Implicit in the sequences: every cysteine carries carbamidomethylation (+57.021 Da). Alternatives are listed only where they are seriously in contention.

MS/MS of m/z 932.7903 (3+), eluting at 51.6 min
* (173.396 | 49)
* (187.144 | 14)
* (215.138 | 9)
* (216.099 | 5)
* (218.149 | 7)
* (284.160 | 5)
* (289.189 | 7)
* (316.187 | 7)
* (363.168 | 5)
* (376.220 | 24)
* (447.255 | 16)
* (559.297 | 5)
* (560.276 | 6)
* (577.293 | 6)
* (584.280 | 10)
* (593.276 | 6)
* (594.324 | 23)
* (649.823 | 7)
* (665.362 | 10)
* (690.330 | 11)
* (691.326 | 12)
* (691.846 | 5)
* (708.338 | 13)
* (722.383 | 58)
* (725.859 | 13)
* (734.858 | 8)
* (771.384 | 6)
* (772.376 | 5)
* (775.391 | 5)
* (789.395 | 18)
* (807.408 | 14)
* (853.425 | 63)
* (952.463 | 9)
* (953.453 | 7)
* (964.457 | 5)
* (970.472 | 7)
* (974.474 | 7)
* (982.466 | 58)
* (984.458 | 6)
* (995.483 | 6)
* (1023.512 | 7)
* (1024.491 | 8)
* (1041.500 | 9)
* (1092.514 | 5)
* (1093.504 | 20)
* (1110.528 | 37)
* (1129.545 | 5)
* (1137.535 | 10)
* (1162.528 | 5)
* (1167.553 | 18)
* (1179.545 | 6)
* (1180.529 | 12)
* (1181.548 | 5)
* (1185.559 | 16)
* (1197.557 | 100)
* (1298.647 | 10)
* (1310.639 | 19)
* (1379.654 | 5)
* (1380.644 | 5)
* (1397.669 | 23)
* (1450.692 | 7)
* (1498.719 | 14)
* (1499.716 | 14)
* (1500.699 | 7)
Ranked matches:
1. TLTFNMVYASGLTSLSQEMGAFASAAK (99%)
Theoretical neutral mass: 2795.3510 Da
Mass error: -0.7 ppm
Share of listed intensity explained: 79%
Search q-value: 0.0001
Source protein: Bacterial extracellular solute-binding protein (FEAC_09250, A0A0D8FVB3)
Location: 447-473
Stretches of unproven order: T1-L2, S10-G11, A26-K27
Fragment matches:
  218.149 y2
  289.189 y3
  376.220 y4
  447.255 y5
  594.324 y6
  665.362 y7
  722.383 y8
  853.425 y9
  982.466 y10
  1110.528 y11
  1197.557 y12
  1310.639 y13
  1397.669 y14
  1498.719 y15
  995.483 y20(2+)
  1167.553 y23(2+)
  215.138 b2
  316.187 b3
  577.293 b5
  708.338 b6
  807.408 b7
  970.472 b8
  1041.500 b9
  1185.559 b11
  1298.647 b12
  964.457 y10-H2O
  1092.514 y11-H2O
  1093.504 y11-NH3
  1179.545 y12-H2O
  1180.529 y12-NH3
  1379.654 y14-H2O
  1380.644 y14-NH3
  560.276 b5-NH3
  690.330 b6-H2O
  789.395 b7-H2O
  952.463 b8-H2O
  953.453 b8-NH3
  1024.491 b9-NH3
  187.144 a2
  216.099 int(SQ)
  363.168 int(TFN)
  1499.716 y15 isotope

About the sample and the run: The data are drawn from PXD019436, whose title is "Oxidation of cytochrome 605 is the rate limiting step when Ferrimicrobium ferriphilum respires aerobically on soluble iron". This sample is of Ferrimicrobium acidiphilum DSM 19497 origin. Conditions of this sample: run type: fraction series; strain: DSM 19497; material: cells; fraction: basic reverse phase fraction 06. Digested with trypsin. For these measurements the instrument was Orbitrap Fusion and fragmentation was done by HCD.